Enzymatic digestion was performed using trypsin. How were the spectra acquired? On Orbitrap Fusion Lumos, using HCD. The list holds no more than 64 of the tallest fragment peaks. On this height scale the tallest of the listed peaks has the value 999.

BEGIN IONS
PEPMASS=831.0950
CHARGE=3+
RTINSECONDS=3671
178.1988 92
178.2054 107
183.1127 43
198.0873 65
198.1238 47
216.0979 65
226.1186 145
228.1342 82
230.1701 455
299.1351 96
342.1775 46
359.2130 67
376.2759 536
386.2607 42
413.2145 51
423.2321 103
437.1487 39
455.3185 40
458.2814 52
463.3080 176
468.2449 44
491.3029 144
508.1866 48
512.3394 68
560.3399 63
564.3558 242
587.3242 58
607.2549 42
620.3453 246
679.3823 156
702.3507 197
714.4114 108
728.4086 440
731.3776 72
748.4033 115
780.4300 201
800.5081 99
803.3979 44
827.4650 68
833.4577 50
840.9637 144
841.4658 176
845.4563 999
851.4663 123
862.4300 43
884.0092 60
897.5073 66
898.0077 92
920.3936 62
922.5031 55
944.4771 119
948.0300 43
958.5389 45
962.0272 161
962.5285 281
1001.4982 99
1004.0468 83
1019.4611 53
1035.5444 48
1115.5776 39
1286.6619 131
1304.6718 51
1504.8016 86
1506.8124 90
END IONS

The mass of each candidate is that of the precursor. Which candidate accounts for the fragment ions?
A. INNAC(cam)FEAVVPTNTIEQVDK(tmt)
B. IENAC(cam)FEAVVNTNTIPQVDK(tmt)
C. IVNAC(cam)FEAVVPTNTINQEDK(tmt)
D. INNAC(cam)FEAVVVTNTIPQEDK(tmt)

It's D: INNAC(cam)FEAVVVTNTIPQEDK(tmt).

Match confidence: very high, 99%
Interpreted peaks: 376.2759 -> y1, 491.3029 -> y2, 620.3453 -> y3, 748.4033 -> y4, 845.4563 -> y5, 423.2321 -> y5^2, 958.5389 -> y6, 587.3242 -> y8^2, 228.1342 -> b2, 342.1775 -> b3, 413.2145 -> b4, 920.3936 -> b8, 1019.4611 -> b9, 731.3776 -> y4-NH3, 437.1487 -> int(C(cam)FE), 468.2449 -> int(IPQE), 508.1866 -> int(AC(cam)FE), 230.1701 -> tag ion